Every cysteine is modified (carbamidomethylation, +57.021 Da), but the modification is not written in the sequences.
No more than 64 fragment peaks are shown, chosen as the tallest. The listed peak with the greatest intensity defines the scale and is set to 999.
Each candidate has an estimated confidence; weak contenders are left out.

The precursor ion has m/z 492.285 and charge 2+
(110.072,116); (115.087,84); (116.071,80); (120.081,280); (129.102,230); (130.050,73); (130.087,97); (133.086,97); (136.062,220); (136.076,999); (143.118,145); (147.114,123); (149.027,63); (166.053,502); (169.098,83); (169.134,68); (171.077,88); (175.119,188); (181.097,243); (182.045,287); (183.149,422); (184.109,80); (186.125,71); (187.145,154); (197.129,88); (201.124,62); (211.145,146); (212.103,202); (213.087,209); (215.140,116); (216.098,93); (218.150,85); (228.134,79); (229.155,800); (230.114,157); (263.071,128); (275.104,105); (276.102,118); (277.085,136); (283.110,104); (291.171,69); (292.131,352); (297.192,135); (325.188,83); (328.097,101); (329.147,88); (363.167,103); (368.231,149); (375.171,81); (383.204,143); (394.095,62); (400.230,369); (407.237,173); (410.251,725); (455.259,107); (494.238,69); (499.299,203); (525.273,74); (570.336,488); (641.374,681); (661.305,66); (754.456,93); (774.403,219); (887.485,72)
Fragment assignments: y1 +R 175.119, y4 +PAG 400.230, y5 +V 499.299, y6 +A 570.336, y7 +A 641.374, y8 +L 754.456, b3 +AGT 230.114, y4-NH3 383.204, b3-H2O 212.103, b4-H2O 325.188
Top candidate: AGTLAAVPAGR, 0.99
Mods: none
Chemical formula: C42H74N14O13
Monoisotopic mass: 982.5560 Da
Matched intensity: 22%
Bonds covered: 6 of 10
Measured neutral mass: 982.555 Da
Residues the ladder does not order: A1-T3, P8-G10

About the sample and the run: The peptides come from proteins digested with trypsin. Spectra from Orbitrap Exploris 240, fragmentation method HCD.